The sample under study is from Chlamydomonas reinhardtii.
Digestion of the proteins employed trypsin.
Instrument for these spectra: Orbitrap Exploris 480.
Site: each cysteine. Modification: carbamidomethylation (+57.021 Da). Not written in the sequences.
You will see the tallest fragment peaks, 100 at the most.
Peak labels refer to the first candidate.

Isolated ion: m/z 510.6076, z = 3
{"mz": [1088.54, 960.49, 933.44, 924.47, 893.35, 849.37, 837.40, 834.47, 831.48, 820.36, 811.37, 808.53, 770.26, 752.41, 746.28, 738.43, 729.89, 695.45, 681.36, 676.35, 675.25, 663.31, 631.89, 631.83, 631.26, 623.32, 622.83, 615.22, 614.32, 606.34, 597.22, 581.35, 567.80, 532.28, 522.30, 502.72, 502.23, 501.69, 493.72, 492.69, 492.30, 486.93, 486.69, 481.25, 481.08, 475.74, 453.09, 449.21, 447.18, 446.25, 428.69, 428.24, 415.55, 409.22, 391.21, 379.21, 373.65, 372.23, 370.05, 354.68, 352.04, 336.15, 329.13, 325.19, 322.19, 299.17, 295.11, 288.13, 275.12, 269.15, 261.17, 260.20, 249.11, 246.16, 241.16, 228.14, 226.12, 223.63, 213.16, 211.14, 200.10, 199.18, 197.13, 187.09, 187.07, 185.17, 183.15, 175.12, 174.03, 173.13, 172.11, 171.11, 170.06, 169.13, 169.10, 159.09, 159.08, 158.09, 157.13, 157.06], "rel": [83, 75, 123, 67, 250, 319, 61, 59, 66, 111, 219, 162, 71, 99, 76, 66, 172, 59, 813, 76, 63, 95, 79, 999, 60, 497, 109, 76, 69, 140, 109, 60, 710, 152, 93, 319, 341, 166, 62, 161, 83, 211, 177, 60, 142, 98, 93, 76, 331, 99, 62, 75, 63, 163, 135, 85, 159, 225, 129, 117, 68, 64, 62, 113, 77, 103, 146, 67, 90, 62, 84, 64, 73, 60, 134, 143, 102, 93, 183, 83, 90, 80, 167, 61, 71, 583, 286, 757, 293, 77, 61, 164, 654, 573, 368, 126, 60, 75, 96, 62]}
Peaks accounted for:
- 175.12: y1 +R
- 446.25: y3 +RD
- 223.63: y3++
- 354.68: y5++ +FD
- 837.40: y6 +E
- 475.74: y7++ +L
- 532.28: y8++ +L
- 567.80: y9++ +A
- 631.83: y10++ +Q
- 681.36: y11++ +V
- 729.89: y12++ +P
- 486.93: y12+++
- 169.10: b2 +AP
- 158.09: y1-NH3
- 428.24: y3-H2O
- 820.36: y6-NH3
- 933.44: y7-NH3
- 622.83: y10-H2O++
- 623.32: y10-NH3++
- 299.17: VQA internal
- 325.19: PVQ internal
Sequence: APVQALLEFDRDR - near certain
Modified residues: none; Error: +0.8 ppm; Intensity explained: 35%; Bond coverage: 10 of 12; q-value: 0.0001; Source protein: P-type Ca(2+) transporter (CHLRE_05g242350v5, A0A2K3DSH1); Protein positions: 495-507; Species: Chlamydomonas reinhardtii; Precursor neutral mass: 1528.801 Da; Stretches of unproven order: F9-D10, R11-D12